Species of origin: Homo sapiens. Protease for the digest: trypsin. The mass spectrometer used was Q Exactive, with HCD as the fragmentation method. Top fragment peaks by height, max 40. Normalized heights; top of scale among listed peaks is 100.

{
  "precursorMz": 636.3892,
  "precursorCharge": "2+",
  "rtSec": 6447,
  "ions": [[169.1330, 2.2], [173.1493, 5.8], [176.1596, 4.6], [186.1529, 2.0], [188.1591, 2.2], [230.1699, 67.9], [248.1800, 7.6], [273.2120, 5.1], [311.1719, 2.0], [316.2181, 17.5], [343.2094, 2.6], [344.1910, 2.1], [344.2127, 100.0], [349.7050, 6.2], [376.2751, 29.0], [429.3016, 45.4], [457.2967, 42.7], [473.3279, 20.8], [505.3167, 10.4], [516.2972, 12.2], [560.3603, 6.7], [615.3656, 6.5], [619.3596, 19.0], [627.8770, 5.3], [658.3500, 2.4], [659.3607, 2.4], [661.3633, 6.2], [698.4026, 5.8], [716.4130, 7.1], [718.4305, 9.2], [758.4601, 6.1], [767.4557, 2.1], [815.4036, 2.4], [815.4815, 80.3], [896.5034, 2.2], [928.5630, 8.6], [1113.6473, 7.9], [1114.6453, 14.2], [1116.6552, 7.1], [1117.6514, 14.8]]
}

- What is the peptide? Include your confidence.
  (+229.16)-NIPVNEK(+229.16)
Assignment confidence: 0.99

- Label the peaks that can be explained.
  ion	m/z
y1	376.2751
y2	505.3167
y3	619.3596
y4	718.4305
y5	815.4815
y6	928.5630
b1	344.2127
b2	457.2967
b5	767.4557
b6	896.5034
a1	316.2181
a2	429.3016
prec-NH3++	627.8770
int PVN	311.1719
tag ion	230.1699